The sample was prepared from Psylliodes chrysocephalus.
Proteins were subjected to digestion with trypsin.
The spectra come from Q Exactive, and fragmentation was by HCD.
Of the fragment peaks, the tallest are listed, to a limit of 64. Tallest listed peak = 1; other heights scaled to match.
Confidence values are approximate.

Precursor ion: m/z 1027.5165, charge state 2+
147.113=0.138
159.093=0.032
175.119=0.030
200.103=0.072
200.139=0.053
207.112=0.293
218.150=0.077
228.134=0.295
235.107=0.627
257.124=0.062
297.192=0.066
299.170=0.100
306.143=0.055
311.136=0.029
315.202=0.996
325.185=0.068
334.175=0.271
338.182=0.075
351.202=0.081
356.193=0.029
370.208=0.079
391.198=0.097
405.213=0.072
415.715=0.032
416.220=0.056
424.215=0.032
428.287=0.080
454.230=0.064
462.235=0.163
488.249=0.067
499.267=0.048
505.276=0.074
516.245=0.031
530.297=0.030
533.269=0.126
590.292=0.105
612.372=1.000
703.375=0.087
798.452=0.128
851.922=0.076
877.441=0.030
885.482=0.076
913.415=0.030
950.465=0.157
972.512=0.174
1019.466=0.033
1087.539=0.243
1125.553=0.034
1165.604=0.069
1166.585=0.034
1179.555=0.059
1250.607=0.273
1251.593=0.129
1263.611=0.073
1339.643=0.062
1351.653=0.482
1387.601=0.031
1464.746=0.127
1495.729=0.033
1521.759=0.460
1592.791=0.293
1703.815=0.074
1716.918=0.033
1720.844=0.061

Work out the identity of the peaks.
147.113 = y1 +K, 218.150 = y2 +A, 315.202 = y3 +P, 428.287 = y4 +L, 612.372 = y6 +PS, 798.452 = y7 +W, 885.482 = y8 +S, 972.512 = y9 +S, 1087.539 = y10 +D, 1250.607 = y11 +Y, 1351.653 = y12 +T, 1464.746 = y13 +L, 1521.759 = y14 +G, 1592.791 = y15 +A, 1720.844 = y16 +Q, 235.107 = b2 +AY, 334.175 = b3 +V, 462.235 = b4 +Q, 533.269 = b5 +A, 590.292 = b6 +G, 703.375 = b7 +L, 200.139 = y2-H2O, 297.192 = y3-H2O, 1703.815 = y16-NH3, 851.922 = y16-H2O++, 516.245 = b5-NH3, 950.465 = b9-NH3, 207.112 = a2, 505.276 = a5, 200.103 = internal QA, 228.134 = internal VQ, 257.124 = internal QAG, 299.170 = internal VQA, 356.193 = internal VQAG, 370.208 = internal QAGL, 391.198 = internal YVQ, 159.093 = W immonium

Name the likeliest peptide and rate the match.
AYVQAGLTYDSSWPSLPAK, 99%

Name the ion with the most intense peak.
The signal at m/z 612.372 is annotated y6: the last 6 residues (PSLPAK), charge 1+.

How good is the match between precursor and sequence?
The mass error is +1.4 ppm, as the calculated m/z is 1027.5151.

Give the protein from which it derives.
NodB homology domain-containing protein (PSYICH_LOCUS761, A0A9P0G6C4), residues 174 to 192.